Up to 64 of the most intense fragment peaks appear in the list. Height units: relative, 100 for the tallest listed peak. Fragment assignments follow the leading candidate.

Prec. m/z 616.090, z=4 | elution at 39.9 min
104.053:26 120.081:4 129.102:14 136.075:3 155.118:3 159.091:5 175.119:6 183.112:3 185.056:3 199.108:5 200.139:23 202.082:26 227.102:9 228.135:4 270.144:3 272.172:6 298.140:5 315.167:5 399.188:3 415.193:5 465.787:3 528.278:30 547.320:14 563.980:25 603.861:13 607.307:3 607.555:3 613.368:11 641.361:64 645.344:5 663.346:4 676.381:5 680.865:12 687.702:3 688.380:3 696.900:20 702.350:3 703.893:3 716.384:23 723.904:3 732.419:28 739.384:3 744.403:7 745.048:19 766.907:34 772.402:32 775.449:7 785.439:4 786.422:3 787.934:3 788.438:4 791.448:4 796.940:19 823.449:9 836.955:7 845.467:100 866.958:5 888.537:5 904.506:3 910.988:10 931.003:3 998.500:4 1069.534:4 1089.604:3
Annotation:
175.12: y1
465.79: y7^2+
547.32: y8^2+
603.86: y9^2+
696.90: y10^2+
732.42: y11^2+
796.94: y12^2+
845.47: y13^2+
563.98: y13^3+
910.99: y14^2+
415.19: b3
528.28: b4
641.36: b5
772.40: b6
998.50: b8
1069.53: b9
785.44: y6-NH3
723.90: y11-NH3^2+
787.93: y12-H2O^2+
836.96: y13-NH3^2+
613.37: a5
744.40: a6
199.11: internal PE-CO
200.14: internal NL-CO
227.10: internal PE
228.14: internal NL
298.14: internal PEA
104.05: immonium M
136.08: immonium Y
159.09: immonium W
788.44: y12-H2O^2+ M+1
Top hit: REELIMPEAWLYKMNLIRR, firm, 99%
Modified residues: none
Formula: C111H181N31O28S2
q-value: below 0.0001
Species: Akkermansia muciniphila
Precursor neutral mass: 2460.331 Da

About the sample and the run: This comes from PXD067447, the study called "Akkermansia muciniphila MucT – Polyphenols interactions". Sample origin: Akkermansia muciniphila ATCC BAA-835. Conditions of this sample: strain: MucT (ATCC BAA-835); material: cells; medium: basal medium; treatment: vehicle control; time: 21 h. Digestion protease: trypsin. Acquisition: HCD on Orbitrap Exploris 480.